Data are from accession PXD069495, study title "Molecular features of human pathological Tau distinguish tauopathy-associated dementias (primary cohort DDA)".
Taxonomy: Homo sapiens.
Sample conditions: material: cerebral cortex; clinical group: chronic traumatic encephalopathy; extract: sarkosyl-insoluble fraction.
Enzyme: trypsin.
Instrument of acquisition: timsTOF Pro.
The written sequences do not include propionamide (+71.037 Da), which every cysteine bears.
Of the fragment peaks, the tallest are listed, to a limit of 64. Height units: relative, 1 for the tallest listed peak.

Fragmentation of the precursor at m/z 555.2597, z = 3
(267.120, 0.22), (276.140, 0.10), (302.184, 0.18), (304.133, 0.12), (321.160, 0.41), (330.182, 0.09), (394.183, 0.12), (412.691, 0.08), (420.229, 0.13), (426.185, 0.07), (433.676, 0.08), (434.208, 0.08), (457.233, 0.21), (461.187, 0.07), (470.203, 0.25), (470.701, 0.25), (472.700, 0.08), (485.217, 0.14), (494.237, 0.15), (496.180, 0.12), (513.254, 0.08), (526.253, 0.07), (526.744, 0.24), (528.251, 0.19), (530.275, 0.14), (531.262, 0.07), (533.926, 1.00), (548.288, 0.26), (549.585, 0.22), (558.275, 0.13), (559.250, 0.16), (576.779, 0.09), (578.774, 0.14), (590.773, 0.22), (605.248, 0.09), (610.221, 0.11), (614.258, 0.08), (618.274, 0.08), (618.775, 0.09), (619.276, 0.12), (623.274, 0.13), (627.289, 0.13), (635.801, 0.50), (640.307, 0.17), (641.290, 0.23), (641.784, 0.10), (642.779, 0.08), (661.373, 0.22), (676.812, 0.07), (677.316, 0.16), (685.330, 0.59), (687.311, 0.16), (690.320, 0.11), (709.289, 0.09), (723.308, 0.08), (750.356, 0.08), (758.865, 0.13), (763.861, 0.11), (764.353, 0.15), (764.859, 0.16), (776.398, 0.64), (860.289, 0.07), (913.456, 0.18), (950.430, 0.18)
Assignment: M(ox)FVNNEHDLQVCK (high)
Chemical formula: C70H110N20O23S2
Calculated monoisotopic mass: 1662.7494 Da
Mass error: +4.7 ppm
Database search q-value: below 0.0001
Source protein: AP2-associated protein kinase 1 (AAK1, Q2M2I8)
Organism: Homo sapiens
Order not shown by the fragments: N5-E6, C12-K13
Identified fragments: 267.120 is a2, 304.133 is y2-NH3, 321.160 is y2, 330.182 is b3-CH4SO, 394.183 is b3, 420.229 is y3, 457.233 is y7^2, 494.237 is int HDLQ, 496.180 is int NEHD, 530.275 is y4-H2O, 531.262 is y4-NH3, 533.926 is prec-CH4SO^3, 548.288 is y4, 549.585 is prec-NH3^3, 578.774 is y9^2, 605.248 is b5-NH3, 614.258 is b10-NH3^2, 627.289 is y10-NH3^2, 635.801 is y10^2, 661.373 is y5, 676.812 is y11-NH3^2, 685.330 is y11^2, 687.311 is b6-CH4SO, 750.356 is y12-NH3^2, 758.865 is y12^2, 776.398 is y6, 913.456 is y7